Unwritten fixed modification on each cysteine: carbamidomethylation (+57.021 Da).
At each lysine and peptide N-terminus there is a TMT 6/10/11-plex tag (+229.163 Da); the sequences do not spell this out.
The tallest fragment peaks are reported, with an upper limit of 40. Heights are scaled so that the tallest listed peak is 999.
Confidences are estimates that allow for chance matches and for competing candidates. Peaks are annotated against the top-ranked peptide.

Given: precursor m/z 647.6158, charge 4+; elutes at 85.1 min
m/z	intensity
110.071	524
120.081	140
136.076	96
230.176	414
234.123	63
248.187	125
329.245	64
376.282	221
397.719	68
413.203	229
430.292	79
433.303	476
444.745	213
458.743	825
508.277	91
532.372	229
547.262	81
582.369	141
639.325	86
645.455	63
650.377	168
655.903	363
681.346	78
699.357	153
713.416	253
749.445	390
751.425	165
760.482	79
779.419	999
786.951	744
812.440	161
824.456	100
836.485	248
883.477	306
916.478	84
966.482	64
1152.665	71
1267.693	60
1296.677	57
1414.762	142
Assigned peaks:
mz,ion
376.282,y1 +K
749.445,y4 +PFE
582.369,y6++ +GK
655.903,y7++ +F
713.416,y8++ +D
786.951,y9++ +F
836.485,y10++ +V
329.245,b1 +V
430.292,b2 +T
650.377,b4 +YG
779.419,b5 +E
916.478,b6 +H
458.743,b6++
508.277,b7++ +V
639.325,b9++ +FD
751.425,a5
110.071,H immonium
120.081,F immonium
136.076,Y immonium
Sequences that fit:
#1 VTYGEHVFDFGKPFEK - 99%
Mods: only the fixed ones | Formula: C115[13C]12H186N23[15N]3O31 | Precursor error: +9.7 ppm | Backbone bonds with an ion: 11 of 15 | Protein: Lysine--tRNA ligase, heat inducible (lysU, P0A8N6) | Observed mass: 2586.434 Da

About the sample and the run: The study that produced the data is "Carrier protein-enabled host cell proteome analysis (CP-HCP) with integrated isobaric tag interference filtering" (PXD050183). The sample originates from Escherichia coli. Peptides were generated by digestion with trypsin. Instrument: Orbitrap Fusion (fragmentation by HCD).